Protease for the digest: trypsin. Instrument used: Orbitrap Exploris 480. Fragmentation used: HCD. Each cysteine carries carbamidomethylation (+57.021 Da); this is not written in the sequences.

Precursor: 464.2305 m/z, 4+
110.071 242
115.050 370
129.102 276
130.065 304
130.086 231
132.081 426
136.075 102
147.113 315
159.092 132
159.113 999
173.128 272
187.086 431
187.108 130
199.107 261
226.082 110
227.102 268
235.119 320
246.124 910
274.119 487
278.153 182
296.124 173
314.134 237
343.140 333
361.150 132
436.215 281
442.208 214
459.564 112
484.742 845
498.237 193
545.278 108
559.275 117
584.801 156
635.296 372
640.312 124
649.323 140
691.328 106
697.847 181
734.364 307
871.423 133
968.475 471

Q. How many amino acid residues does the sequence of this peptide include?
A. It contains 16 residues.

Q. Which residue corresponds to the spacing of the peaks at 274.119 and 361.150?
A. Measured gap 87.031 versus residue mass 87.032: a match to serine (S).

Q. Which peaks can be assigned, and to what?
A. y1 +K 147.113, y2 +M 278.153, y4 +GY 498.237, y5 +H 635.296, y6 +V 734.364, y7 +H 871.423, y7²⁺ 436.215, y8 +P 968.475, y8²⁺ 484.742, y10²⁺ +SL 584.801, y11²⁺ +E 649.323, y12²⁺ +P 697.847, b2 +SW 274.119, b3 +S 361.150, y1-H2O 129.102, y1-NH3 130.086, y11-H2O²⁺ 640.312, b3-H2O 343.140, b4-H2O 442.208, a2 246.124, SV-CO internal 159.113, SV internal 187.108, PE-CO internal 199.107, PE internal 227.102, PH internal 235.119, PES-H2O internal 296.124, PES internal 314.134, PHVHGY internal 691.328, immonium H 110.071, immonium Y 136.075, immonium W 159.092

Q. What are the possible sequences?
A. SWSVPESLPHVHGYMK
Probability: 0.99

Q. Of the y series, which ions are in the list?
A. y1, y2, y4, y5, y6, y7, y8, y10, y11 and y12.

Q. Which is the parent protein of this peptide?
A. BnaA06g13760D protein (BnaA06g13760D, A0A078GSE8, Brassica napus), residues 170 to 185 (not unique: other genes encoding it, 1).

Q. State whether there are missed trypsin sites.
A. None present.

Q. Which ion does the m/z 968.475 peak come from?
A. That's y8 at m/z 968.475, in other words the last 8 residues (PHVHGYMK), charge 1+.